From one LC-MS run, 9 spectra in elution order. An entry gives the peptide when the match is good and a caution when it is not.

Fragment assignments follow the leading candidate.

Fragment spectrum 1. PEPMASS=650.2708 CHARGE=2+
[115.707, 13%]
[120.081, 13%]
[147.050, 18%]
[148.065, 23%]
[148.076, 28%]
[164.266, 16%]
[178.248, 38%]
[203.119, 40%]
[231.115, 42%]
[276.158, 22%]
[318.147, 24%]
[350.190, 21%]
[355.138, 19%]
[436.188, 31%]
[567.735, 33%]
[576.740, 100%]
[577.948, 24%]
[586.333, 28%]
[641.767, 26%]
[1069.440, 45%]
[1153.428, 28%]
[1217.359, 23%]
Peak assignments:
1069.440	y8
231.115	b2
203.119	a2
436.188	y3
1153.428	b9
641.767	precursor-NH3^2+
318.147	b3
276.158	y2
120.081	imm F
Assignment: (+26)-FGSEC(cam)KEC(cam)EK - 30%

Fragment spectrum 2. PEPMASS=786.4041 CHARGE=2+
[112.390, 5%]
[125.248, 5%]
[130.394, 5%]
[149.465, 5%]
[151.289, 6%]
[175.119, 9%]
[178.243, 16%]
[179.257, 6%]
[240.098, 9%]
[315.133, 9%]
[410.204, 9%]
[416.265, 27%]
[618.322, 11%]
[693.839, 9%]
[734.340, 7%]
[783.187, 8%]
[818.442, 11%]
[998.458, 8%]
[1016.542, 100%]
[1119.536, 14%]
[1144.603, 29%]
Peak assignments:
1016.542	y9
1144.603	y11
416.265	y3
818.442	y7
618.322	y5
175.119	y1
315.133	internal GEQ
410.204	b4-H2O
Assignment: LGEQGAPTSISN(deam)QLR - 90%
Modifications: deamidation on N12 | Monoisotopic mass: 1570.7951 Da | Bond coverage: 6 of 14 | Organism: Caenorhabditis elegans

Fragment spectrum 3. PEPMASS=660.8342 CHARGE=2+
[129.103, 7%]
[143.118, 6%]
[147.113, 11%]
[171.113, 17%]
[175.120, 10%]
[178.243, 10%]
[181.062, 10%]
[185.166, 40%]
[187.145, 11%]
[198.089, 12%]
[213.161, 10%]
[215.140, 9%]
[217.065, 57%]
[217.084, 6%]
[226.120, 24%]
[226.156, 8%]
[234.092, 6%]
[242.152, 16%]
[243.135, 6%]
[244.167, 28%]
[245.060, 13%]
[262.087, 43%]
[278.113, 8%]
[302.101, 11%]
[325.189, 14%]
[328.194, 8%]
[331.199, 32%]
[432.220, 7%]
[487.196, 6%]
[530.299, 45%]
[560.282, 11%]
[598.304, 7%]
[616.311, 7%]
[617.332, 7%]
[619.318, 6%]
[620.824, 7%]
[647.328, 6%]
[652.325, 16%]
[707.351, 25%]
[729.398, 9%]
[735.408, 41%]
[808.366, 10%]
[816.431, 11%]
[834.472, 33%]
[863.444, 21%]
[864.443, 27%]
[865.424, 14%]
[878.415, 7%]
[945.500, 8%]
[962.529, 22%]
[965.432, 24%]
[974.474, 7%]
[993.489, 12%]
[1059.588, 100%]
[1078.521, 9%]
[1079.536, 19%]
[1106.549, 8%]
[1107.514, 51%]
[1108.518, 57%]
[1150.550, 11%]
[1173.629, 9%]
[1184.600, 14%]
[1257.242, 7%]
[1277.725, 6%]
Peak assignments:
1059.588	y9
530.299	y9^2+
262.087	b2
735.408	y6
834.472	y7
331.199	y3
244.167	y2
962.529	y8
652.325	precursor-NH3^2+
325.189	internal PQV
245.060	b2-NH3
198.089	b2-CH4SO
147.113	y1
1173.629	y10
729.398	internal PQVTW(kyn)I
226.156	y2-H2O
945.500	y8-NH3
616.311	internal PQVTW(kyn)
617.332	y5-NH3
129.103	y1-H2O
487.196	b4
234.092	a2
Assignment: M(ox)NPQVTW(kyn)ISPK - 85%
Modifications: oxidation on M1 and oxidation to kynurenine on W7 | Monoisotopic mass: 1319.6544 Da | Bond coverage: 8 of 10 | Organism: Caenorhabditis elegans

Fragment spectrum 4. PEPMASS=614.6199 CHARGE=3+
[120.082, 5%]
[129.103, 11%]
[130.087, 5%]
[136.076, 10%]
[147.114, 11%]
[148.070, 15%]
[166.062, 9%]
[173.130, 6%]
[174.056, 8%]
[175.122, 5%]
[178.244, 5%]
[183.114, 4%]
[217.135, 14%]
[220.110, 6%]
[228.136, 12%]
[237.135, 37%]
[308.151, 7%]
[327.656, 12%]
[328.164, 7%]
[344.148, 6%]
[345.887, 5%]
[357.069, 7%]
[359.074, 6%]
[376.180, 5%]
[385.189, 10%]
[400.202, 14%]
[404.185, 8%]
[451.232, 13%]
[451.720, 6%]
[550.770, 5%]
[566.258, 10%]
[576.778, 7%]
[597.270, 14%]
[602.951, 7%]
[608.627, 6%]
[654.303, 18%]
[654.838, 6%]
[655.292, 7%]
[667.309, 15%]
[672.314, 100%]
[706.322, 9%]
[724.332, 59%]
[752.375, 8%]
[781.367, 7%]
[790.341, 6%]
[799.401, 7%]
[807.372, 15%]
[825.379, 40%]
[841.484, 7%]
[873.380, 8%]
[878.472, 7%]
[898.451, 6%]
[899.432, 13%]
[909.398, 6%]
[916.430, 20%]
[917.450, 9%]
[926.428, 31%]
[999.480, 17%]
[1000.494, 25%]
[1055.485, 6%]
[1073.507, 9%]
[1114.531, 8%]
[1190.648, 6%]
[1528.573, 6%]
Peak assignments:
672.314	b6
724.332	y6
825.379	y7
237.135	b2
926.428	y8
916.430	b8
654.303	b6-H2O
999.480	b9-H2O
807.372	y7-H2O
667.309	y5
400.202	b3
597.270	b5-H2O
451.232	y3
327.656	b6-H2O^2+
147.114	y1
129.103	y1-H2O
566.258	y4
136.076	imm Y
385.189	b7^2+
1073.507	y9
706.322	y6-H2O
404.185	y7-H2O^2+
655.292	b6-NH3
576.778	y10-H2O^2+
308.151	b5^2+
1055.485	y9-H2O
909.398	y8-NH3
608.627	precursor-H2O^3+
130.087	y1-NH3
550.770	b10-H2O^2+
376.180	b7-H2O^2+
120.082	imm F
Assignment: VHYNTGPFTTGTDNW(kyn)K - 90%
Modifications: oxidation to kynurenine on W15 | Monoisotopic mass: 1840.8380 Da | Bond coverage: 12 of 15 | Organism: Caenorhabditis elegans

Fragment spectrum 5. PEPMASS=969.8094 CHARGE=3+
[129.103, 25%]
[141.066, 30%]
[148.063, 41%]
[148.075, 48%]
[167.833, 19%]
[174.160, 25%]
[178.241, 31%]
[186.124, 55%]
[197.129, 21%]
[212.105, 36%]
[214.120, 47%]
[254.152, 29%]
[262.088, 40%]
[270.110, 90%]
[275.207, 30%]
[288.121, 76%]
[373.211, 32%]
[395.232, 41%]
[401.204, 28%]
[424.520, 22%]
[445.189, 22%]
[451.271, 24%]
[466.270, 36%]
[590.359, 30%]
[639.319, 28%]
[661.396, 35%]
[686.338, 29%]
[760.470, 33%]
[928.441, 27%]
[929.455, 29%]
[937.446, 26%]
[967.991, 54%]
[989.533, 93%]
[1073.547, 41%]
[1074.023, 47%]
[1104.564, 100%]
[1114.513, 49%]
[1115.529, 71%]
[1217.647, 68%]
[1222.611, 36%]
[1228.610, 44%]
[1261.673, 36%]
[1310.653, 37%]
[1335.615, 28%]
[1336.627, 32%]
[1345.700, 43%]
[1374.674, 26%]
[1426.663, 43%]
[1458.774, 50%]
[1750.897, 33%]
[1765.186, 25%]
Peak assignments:
1104.564	y11
989.533	y10
270.110	b3-H2O
288.121	b3
1217.647	y12
186.124	internal VN-CO
967.991	y18^2+
1458.774	y14
214.120	internal VN
1345.700	y13
1073.547	y20^2+
262.088	internal NM(ox)
212.105	internal PN
661.396	y6
1750.897	y16
760.470	y7
373.211	y3-NH3
590.359	y5
275.207	y2
141.066	b2-H2O
401.204	b4
1374.674	y25^2+
129.103	y1-H2O
Assignment: GTEIVNM(ox)PNPSYELQIDGGDVASLDKK isolated at M+1 - 98%
Modifications: oxidation on M7 | Monoisotopic mass: 2905.4015 Da | Bond coverage: 15 of 26 | Organism: Caenorhabditis elegans

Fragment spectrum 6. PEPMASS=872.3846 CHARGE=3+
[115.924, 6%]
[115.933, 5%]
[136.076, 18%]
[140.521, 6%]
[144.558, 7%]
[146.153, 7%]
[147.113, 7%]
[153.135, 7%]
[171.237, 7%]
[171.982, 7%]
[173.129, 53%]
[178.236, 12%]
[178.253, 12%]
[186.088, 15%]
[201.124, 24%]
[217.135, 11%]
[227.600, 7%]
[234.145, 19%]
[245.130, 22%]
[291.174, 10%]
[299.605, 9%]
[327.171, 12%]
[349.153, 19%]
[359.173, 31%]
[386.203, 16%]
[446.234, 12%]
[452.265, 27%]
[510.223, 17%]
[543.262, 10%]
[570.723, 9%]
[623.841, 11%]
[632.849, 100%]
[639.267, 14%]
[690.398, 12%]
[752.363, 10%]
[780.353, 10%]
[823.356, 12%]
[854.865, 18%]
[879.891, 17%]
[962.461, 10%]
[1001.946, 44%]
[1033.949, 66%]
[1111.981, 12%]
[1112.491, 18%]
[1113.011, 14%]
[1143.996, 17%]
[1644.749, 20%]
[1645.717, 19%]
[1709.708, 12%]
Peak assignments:
1033.949	y17^2+
173.129	a2
1001.946	y17-CH4SO^2+
359.173	internal PFN
201.124	b2
349.153	internal QGY
234.145	y2
854.865	y14^2+
136.076	imm Y
1143.996	y19^2+
510.223	y4
386.203	b4
639.267	y5
752.363	y6
147.113	y1
Assignment: SLQGYPFNPC(cam)LSEANYLEM(ox)ESK and a sodium ion in place of a proton (+21.982 Da), position not fixed by the fragments - 40%

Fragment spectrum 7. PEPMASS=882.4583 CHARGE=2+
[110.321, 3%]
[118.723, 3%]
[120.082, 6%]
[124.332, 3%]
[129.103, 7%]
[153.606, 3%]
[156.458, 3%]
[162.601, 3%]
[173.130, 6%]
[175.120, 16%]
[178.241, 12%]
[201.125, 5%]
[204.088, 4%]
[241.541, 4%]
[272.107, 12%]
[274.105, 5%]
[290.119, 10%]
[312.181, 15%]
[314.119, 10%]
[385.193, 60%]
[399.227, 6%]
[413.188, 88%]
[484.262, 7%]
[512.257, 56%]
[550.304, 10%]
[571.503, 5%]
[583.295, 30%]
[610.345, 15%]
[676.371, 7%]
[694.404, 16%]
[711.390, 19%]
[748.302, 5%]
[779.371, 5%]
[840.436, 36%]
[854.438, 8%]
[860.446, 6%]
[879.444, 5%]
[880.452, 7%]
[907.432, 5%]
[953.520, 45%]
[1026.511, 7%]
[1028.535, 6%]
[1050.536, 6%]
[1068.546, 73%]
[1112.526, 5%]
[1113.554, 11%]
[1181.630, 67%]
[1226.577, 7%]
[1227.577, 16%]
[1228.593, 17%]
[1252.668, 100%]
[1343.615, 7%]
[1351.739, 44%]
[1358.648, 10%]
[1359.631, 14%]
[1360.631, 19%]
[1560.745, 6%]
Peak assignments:
1252.668	y11
413.188	b4
1068.546	y9
1181.630	y10
385.193	a4
512.257	b5
953.520	y8
1351.739	y12
840.436	y7
583.295	b6
711.390	y6
175.120	y1
610.345	y5
312.181	y2
314.119	b3
484.262	a5
676.371	y12^2+
399.227	internal VALD
1050.536	y9-H2O
Assignment: C(pyrocam)IGVVALDIETGQIHR - 70%

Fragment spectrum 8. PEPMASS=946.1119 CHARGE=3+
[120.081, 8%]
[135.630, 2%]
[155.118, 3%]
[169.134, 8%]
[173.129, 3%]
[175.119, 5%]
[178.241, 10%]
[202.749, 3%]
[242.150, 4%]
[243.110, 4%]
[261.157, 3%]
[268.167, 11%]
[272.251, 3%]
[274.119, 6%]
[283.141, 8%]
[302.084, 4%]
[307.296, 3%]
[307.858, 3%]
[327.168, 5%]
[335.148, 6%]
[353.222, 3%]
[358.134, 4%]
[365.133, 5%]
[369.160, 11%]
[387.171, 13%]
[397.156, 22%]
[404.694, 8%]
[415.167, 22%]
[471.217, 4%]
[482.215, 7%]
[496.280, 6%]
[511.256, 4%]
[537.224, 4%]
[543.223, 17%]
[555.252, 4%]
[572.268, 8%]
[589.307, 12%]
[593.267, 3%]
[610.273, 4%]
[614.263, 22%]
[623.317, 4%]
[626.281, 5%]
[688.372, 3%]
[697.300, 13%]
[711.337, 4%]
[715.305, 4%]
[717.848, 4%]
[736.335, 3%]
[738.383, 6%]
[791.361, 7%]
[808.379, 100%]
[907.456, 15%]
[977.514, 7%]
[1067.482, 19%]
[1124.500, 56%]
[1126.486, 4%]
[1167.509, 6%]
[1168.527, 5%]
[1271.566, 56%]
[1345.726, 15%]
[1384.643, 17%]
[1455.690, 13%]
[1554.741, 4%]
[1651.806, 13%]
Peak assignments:
808.379	y6
1124.500	y9
1271.566	y10
397.156	b4-H2O
415.167	b4
614.263	b6
1067.482	y8
1384.643	y11
543.223	b5
907.456	y7
1651.806	y14
387.171	a4
1455.690	y12
697.300	b7-H2O
268.167	internal PVA
404.694	y6^2+
120.081	imm F
482.215	y3
791.361	y6-NH3
335.148	y2
1167.509	b11-H2O
175.119	y1
327.168	internal PTQ
243.110	internal NQ
715.305	b7
358.134	internal NQD
610.273	y4
1554.741	y13
242.150	internal IQ
302.084	b3
711.337	y5
471.217	internal LNQD
Assignment: C(pyrocam)ASIQATLNQDPVAIFGC(cam)VPTQFC(cam)R - 70%

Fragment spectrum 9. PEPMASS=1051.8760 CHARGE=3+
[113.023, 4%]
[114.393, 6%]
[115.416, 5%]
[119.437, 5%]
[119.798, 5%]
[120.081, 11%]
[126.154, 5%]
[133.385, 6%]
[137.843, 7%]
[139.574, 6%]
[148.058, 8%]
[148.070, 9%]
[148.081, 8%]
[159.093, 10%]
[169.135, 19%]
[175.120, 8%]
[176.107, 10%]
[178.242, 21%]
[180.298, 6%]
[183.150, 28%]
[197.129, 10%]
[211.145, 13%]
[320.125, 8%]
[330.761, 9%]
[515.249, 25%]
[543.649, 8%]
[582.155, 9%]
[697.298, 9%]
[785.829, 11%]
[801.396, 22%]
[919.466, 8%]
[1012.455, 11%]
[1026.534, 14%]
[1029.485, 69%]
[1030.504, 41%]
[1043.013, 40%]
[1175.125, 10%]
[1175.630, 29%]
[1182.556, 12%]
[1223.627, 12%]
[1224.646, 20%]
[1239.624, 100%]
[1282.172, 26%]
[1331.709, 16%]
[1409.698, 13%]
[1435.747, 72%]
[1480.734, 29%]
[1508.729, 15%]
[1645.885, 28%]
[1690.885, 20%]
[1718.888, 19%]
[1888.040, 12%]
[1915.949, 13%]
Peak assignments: none
Assignment: none found

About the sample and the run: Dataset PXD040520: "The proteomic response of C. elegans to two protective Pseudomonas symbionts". Organism: Caenorhabditis elegans. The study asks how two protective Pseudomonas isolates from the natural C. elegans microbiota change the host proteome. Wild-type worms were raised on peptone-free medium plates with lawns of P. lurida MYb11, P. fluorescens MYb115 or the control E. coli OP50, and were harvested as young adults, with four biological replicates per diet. Sample details: material: whole body; genotype: wild type; treatment: Pseudomonas lurida MYb11; time: 12 h post L4 (young adult); medium: peptone-free medium plates. The enzyme used for digestion was trypsin. Note that the data were acquired on Orbitrap Fusion Lumos with HCD fragmentation.